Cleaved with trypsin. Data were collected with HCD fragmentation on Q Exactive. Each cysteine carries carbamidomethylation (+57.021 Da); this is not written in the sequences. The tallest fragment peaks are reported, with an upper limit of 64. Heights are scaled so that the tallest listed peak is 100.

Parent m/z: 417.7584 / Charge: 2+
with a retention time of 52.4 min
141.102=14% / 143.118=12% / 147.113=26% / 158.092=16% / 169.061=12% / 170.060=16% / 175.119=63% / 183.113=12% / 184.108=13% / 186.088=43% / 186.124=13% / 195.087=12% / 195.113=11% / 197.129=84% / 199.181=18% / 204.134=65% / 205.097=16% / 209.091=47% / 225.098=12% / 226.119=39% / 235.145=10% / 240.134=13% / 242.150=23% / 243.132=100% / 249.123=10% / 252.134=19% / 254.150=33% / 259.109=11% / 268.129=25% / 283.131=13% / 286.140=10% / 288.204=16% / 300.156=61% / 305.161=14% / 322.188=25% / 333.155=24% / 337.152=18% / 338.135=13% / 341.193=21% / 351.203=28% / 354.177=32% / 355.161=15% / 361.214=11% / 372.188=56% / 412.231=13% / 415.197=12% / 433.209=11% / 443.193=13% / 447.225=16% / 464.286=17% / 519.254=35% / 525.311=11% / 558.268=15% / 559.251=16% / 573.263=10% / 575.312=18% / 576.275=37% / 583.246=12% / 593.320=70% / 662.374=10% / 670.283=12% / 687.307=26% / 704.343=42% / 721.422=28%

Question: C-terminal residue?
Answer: Lysine (K).

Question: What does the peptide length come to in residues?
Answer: Residues: 7.

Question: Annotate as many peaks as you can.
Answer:
147.113	y1 +K
204.134	y2 +G
351.203	y3 +F
464.286	y4 +L
593.320	y5 +E
721.422	y6 +K
361.214	y6²⁺
186.124	y2-H2O
575.312	y5-H2O

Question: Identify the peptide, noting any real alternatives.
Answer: LKELFGK [secure, 99%]

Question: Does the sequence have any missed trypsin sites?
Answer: 1 (after K2).

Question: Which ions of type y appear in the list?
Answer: y1, y2, y3, y4, y5 and y6.